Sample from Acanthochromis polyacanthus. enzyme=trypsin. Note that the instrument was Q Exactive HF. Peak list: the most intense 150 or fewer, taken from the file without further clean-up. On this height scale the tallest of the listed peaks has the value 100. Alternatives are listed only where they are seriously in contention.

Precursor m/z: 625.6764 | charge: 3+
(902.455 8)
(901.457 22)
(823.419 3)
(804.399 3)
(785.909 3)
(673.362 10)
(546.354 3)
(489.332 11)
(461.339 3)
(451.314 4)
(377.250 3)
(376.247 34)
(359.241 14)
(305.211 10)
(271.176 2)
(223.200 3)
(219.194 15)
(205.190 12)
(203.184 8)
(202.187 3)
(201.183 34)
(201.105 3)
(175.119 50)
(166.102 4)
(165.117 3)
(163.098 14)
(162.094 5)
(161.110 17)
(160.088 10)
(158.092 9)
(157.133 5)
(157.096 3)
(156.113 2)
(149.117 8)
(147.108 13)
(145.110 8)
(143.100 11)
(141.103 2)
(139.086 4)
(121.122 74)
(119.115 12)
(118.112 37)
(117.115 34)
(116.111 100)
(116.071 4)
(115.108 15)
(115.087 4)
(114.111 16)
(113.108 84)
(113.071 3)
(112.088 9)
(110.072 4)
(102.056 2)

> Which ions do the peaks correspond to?
175.119 is y1 | 359.241 is y3 | 673.362 is y7 | 804.399 is y8 | 901.457 is y9 | 376.247 is b1 | 489.332 is b2 | 546.354 is b3 | 158.092 is y1-NH3 | 271.176 is y2-NH3 | 785.909 is b14-NH3^2 | 461.339 is a2 | 102.056 is imm E | 112.088 is imm R-NH3 | 305.211 is cleaved tag | 113.108 is tag reporter | 114.111 is tag reporter | 115.108 is tag reporter | 116.111 is tag reporter | 117.115 is tag reporter | 118.112 is tag reporter | 119.115 is tag reporter | 121.122 is tag reporter | 377.250 is b1+i | 902.455 is y9+i

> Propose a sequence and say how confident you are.
  [iTRAQ8plex]-AIGTGNRPMGAGEALR | very strong, 99%